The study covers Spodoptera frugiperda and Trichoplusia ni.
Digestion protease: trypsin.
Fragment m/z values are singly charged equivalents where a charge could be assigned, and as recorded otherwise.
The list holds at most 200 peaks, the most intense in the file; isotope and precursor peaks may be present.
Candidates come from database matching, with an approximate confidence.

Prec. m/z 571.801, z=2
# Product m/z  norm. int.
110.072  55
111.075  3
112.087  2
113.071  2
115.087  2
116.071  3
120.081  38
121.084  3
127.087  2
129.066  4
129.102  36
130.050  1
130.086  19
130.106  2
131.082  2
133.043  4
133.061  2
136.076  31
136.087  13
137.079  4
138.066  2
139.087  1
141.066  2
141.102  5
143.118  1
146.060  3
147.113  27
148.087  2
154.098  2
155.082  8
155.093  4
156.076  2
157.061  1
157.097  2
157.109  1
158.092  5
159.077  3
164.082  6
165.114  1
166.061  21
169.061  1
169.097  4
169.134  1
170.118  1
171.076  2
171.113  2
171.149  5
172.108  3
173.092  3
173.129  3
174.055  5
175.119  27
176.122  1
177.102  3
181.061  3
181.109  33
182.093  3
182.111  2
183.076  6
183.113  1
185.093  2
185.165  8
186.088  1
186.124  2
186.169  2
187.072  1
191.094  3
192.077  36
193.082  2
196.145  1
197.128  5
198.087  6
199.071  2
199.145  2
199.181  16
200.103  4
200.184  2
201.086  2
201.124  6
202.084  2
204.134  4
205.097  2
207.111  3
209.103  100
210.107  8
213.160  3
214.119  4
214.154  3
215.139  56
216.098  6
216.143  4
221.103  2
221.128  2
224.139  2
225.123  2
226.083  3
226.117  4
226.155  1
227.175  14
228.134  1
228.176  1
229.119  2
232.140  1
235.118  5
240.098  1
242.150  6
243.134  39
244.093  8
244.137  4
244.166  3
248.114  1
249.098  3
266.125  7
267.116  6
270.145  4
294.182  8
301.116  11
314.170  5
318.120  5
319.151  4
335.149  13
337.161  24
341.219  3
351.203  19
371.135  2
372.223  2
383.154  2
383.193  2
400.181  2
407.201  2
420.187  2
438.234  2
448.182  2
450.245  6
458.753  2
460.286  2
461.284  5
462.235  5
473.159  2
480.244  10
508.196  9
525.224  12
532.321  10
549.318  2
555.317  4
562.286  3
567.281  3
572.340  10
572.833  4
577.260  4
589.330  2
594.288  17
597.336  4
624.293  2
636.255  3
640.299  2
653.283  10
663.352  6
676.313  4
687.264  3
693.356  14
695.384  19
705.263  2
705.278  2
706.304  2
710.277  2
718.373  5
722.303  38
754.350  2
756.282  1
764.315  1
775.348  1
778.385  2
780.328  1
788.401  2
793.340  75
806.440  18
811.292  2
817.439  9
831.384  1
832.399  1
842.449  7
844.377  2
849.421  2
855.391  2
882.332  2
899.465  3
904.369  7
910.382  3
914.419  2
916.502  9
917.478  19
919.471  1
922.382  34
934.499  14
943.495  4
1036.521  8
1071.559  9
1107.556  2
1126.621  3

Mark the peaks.
- 147.113: y1
- 294.182: y2
- 351.203: y3
- 480.244: y4
- 594.288: y5
- 693.356: y6
- 806.440: y7
- 934.499: y8
- 1071.559: y9
- 209.103: b2
- 337.161: b3
- 450.245: b4
- 549.318: b5
- 663.352: b6
- 849.421: b8
- 129.102: y1-18
- 130.086: y1-17
- 462.235: y4-18
- 577.260: y5-17
- 917.478: y8-17
- 191.094: b2-18
- 319.151: b3-18
- 832.399: b8-17
- 181.109: a2
- 301.116: internal NEG
- 341.219: internal QLV
- 400.181: internal VNEG
- 448.182: internal NEGF
- 110.072: immonium H
- 120.081: immonium F
- 111.075: immonium H isotope
- 121.084: immonium F isotope
- 130.106: y1-18 isotope
- 182.111: a2 isotope
- 210.107: b2 isotope

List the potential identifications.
{"AHQLVNEGFK": "99%"}

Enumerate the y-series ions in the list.
y1, y2, y3, y4, y5, y6, y7, y8 and y9.

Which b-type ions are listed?
b2, b3, b4, b5, b6 and b8.